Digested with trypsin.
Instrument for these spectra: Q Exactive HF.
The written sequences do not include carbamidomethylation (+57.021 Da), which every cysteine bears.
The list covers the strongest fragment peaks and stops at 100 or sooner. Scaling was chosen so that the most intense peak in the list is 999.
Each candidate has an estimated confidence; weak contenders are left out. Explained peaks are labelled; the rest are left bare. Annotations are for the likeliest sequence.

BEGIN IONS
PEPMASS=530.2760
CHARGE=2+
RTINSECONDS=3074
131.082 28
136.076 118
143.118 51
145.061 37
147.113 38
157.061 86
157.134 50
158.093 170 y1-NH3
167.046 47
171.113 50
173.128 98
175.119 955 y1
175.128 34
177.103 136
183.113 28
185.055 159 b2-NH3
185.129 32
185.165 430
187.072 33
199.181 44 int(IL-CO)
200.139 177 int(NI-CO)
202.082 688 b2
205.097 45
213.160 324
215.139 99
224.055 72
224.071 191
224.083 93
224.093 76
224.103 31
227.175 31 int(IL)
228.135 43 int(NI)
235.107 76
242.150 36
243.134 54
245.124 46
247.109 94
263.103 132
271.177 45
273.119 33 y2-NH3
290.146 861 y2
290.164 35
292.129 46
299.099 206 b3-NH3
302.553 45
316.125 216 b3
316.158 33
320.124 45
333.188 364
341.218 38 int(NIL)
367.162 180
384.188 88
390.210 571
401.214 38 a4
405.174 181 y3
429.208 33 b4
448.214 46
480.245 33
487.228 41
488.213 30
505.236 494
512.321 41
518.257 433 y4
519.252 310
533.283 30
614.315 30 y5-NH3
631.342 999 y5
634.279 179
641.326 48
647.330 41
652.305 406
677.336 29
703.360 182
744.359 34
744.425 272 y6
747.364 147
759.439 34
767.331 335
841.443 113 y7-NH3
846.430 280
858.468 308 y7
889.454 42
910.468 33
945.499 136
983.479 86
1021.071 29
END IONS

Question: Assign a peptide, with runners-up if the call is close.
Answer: SNNILLDDR - very strong, 99%
Looks chimeric with: VIVLDADGTR, charge 2, m/z 529.80; its peaks: 213.160 is b2; 333.188 is y3; 448.214 is y4; 519.252 is y5; 634.279 is y6; 747.364 is y7; 846.430 is y8